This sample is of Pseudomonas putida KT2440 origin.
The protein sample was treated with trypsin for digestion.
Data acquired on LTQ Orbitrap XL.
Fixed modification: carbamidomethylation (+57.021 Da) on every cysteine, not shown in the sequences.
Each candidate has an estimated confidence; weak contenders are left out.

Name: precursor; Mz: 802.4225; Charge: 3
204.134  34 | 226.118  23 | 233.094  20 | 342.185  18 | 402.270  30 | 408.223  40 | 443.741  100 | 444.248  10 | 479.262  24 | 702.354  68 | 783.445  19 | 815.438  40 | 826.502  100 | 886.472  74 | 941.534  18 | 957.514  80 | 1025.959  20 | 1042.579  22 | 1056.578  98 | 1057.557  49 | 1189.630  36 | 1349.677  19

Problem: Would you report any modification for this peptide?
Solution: Negative.

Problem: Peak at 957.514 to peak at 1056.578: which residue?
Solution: The two peaks differ by 99.064; this matches valine (V), residue mass 99.068.

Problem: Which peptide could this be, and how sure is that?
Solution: RFEPTAIAAVCFTDPEVVVVGK
Probability: 99%

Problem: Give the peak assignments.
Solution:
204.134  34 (y2+) | 226.118  23 (unassigned) | 233.094  20 (unassigned) | 342.185  18 (unassigned) | 402.270  30 (y4+) | 408.223  40 (b7++) | 443.741  100 (b8++) | 444.248  10 (unassigned) | 479.262  24 (b9++) | 702.354  68 (b6+) | 783.445  19 (unassigned) | 815.438  40 (b7+) | 826.502  100 (y8+) | 886.472  74 (b8+) | 941.534  18 (y9+) | 957.514  80 (b9+) | 1025.959  20 (unassigned) | 1042.579  22 (y10+) | 1056.578  98 (b10+) | 1057.557  49 (unassigned) | 1189.630  36 (y11+) | 1349.677  19 (y12+)

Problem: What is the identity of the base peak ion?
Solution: You are looking at y8+ at m/z 826.502, which corresponds to the last 8 residues (PEVVVVGK), charge 1+.